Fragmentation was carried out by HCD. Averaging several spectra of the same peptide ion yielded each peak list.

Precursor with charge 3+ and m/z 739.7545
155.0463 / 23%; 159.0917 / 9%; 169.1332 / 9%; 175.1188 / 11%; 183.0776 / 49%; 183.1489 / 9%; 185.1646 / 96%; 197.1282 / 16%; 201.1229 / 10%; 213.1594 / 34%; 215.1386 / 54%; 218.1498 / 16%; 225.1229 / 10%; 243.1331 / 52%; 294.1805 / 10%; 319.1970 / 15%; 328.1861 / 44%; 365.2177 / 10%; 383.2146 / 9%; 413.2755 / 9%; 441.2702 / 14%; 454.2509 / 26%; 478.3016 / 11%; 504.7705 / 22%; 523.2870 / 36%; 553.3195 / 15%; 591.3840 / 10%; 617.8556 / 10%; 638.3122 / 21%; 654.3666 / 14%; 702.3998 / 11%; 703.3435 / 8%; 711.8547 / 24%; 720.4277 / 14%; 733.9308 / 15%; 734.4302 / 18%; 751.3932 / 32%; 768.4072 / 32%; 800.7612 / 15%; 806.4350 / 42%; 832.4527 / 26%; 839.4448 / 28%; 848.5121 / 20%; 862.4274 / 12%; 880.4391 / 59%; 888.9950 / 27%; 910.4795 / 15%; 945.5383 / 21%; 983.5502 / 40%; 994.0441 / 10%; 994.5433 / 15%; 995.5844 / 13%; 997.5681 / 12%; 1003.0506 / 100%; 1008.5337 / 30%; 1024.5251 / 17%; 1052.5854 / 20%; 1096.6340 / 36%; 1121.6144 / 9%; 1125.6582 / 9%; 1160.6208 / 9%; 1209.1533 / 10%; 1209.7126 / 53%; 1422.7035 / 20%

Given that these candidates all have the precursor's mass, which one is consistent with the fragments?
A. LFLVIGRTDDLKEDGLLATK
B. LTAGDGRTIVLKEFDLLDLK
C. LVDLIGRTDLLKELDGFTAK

Chosen: C (LVDLIGRTDLLKELDGFTAK).

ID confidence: firm, 99%
What each peak is:
185.1646 → a2
201.1229 → y2-NH3
213.1594 → b2
215.1386 → int EL-CO
218.1498 → y2
225.1229 → y4-NH3^2+
243.1331 → int EL
319.1970 → y3
328.1861 → b3
413.2755 → a4
441.2702 → b4
504.7705 → y9^2+
523.2870 → y5
617.8556 → y11^2+
638.3122 → y6
733.9308 → b13^2+
734.4302 → b13^2+ M+1
751.3932 → y7
832.4527 → y15^2+
862.4274 → y8-H2O
880.4391 → y8
888.9950 → y16^2+
945.5383 → y17^2+
983.5502 → b9
994.0441 → y18-H2O^2+
994.5433 → y18-NH3^2+
1003.0506 → y18^2+
1008.5337 → y9
1052.5854 → y19^2+
1096.6340 → b10
1121.6144 → y10
1209.7126 → b11